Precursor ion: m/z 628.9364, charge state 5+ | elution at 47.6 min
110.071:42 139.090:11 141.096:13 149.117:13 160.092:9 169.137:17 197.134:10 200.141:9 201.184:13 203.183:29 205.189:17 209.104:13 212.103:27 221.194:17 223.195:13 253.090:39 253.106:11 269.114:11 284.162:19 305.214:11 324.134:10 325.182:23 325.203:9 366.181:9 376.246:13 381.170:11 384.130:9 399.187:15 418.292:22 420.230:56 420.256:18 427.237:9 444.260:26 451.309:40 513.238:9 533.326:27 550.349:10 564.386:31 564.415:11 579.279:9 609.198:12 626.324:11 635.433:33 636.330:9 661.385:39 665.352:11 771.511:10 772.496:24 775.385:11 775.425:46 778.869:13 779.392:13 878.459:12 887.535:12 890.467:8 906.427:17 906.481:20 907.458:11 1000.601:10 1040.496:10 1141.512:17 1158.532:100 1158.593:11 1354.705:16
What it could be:
1) [+304.2054]-DIQNMHDPVSDLPNLFLDHALK[+304.2054]	90%
Formula: C126[13C]14H222N36[15N]2O41S
Theoretical neutral mass: 3139.6586 Da
Error: -4.1 ppm
Share of listed intensity explained: 38%
Bond coverage: 10 of 21
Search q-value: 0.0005
Source protein: SH3 domain-containing protein (NEBL, A0ABI7Y4Q7)
Residues: 271-292
Taxon: Felis catus
Residues whose order the peaks leave open: D1-I2, H6-D7, P8-D11, L12-F16, A20-K22
Peak identities:
  110.071 Imm-H
  284.162 PVS internal
  305.214 tag ion
  399.187 DPVS internal
  444.260 y5 2+
  533.326 b2
  635.433 y3
  661.385 b3
  772.496 y4
  775.425 b4
  778.869 b11 2+
  887.535 y5
  906.481 b5
  1000.601 y6
  1141.512 b7-NH3
  1158.532 b7

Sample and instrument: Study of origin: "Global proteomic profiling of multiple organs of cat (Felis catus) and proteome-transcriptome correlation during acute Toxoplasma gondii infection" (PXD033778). Species sampled: Felis catus. The sample: time: 7 days post-infection. The protein sample was treated with trypsin for digestion. Analysis was carried out on TripleTOF 5600.